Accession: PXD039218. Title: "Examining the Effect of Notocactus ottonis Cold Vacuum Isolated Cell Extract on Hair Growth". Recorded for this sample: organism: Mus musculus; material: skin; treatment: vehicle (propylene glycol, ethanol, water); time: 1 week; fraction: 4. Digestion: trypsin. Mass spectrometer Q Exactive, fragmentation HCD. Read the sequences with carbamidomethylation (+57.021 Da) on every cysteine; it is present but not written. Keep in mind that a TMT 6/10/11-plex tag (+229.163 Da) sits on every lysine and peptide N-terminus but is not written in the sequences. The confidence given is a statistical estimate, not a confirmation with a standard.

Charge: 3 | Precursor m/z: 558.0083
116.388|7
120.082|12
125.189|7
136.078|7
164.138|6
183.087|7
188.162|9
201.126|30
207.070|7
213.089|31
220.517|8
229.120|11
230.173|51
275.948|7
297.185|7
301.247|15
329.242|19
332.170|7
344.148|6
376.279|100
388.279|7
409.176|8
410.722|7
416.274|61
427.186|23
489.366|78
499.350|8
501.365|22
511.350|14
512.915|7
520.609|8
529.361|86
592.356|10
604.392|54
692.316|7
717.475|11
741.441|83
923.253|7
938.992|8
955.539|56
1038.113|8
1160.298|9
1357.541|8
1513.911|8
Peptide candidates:
* VSLPDVDLDLK, probability 0.99
PTMs: only the fixed ones; Error: +10.2 ppm; Backbone bonds with an ion: 8 of 10; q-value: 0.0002; Observed mass: 1671.003 Da
Assignments:
y1 376.279
y2 489.366
y3 604.392
y4 717.475
b1 329.242
b2 416.274
b3 529.361
b5 741.441
b7 955.539
b3-H2O 511.350
a1 301.247
a2 388.279
a3 501.365
SL internal 201.126
PD internal 213.089
DL internal 229.120
DLD internal 344.148
PDVD internal 427.186
intact tag 230.173